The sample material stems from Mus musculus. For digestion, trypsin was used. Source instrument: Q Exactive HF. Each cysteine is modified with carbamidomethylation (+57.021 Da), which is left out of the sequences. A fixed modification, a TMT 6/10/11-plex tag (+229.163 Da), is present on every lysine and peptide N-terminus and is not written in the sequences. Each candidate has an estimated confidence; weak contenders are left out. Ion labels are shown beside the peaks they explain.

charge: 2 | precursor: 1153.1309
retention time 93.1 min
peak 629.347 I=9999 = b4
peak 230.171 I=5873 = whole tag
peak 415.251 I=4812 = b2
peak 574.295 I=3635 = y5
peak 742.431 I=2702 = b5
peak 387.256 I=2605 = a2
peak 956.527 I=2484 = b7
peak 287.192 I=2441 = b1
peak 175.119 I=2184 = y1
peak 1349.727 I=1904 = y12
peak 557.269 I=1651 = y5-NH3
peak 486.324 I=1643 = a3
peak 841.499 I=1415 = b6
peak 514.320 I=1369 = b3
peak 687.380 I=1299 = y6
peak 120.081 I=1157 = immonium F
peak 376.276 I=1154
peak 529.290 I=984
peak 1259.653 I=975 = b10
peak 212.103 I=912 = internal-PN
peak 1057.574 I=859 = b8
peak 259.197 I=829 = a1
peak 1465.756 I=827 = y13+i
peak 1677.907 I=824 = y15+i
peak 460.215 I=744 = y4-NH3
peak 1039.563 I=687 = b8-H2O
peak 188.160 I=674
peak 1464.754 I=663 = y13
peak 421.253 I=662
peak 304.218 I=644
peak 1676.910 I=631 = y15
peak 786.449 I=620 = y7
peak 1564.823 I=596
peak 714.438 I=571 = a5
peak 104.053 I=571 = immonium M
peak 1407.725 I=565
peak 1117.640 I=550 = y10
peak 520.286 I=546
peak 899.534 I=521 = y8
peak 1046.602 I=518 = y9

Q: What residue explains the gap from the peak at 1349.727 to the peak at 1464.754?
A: It works out to 115.027, which fits aspartate (D) (residue mass 115.027).

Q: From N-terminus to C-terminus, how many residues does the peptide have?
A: It contains 19 residues.

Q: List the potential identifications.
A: GQVDLVDTMAFLVIPNSTR (high, 99%)

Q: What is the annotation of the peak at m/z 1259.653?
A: It is b10 at m/z 1259.653: the first 10 residues (GQVDLVDTMA), charge 1+.

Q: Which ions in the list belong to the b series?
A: b1, b2, b3, b4, b5, b6, b7, b8 and b10.

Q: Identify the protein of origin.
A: Titin (Ttn, A2ASS6), residues 20441 to 20459.